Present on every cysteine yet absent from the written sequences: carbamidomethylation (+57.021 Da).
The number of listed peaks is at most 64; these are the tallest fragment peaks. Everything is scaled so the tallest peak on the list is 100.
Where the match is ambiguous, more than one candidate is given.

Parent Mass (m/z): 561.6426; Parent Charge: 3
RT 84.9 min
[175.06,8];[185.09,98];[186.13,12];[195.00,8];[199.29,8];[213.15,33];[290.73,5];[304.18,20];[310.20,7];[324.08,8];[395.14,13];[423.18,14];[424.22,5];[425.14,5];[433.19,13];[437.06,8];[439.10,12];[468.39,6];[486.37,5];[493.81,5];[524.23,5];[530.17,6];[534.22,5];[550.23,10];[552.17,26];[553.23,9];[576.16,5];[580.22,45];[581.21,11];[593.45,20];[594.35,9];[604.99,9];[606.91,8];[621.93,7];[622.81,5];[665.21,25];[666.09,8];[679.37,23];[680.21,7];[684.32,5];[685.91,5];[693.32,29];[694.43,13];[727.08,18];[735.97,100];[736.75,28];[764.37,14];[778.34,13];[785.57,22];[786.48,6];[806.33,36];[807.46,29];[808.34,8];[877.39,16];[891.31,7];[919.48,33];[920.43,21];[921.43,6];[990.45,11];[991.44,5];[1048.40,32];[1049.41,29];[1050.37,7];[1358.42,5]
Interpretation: LVIDGHEILLFEER, confident, 99%
Modified residues: none
Monoisotopic mass: 1681.9039 Da
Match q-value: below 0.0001
Stretches of unproven order: none
Fragment assignments: y1 at 175.06, y2 at 304.18, y3 at 433.19, y4 at 580.22, y4^2 at 290.73, y5 at 693.32, y6 at 806.33, y7 at 919.48, y8 at 1048.40, y9^2 at 593.45, y10^2 at 621.93, y11^2 at 679.37, y12^2 at 735.97, y13^2 at 785.57, b2 at 213.15, b7 at 764.37, b8 at 877.39, b8^2 at 439.10, b9 at 990.45, b10^2 at 552.17, y12-18^2 at 727.08, b4-18 at 423.18, a2 at 185.09, b4-18 isotope at 424.22, y4 isotope at 581.21, y5 isotope at 694.43, y7 isotope at 920.43, b9 isotope at 991.44

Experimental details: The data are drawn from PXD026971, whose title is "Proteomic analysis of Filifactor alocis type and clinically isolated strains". The sample material stems from Filifactor alocis. Protein digestion was performed with trypsin. Note that the data were acquired on Orbitrap Fusion with HCD fragmentation. Expect fragment mass errors of up to 0.5 m/z.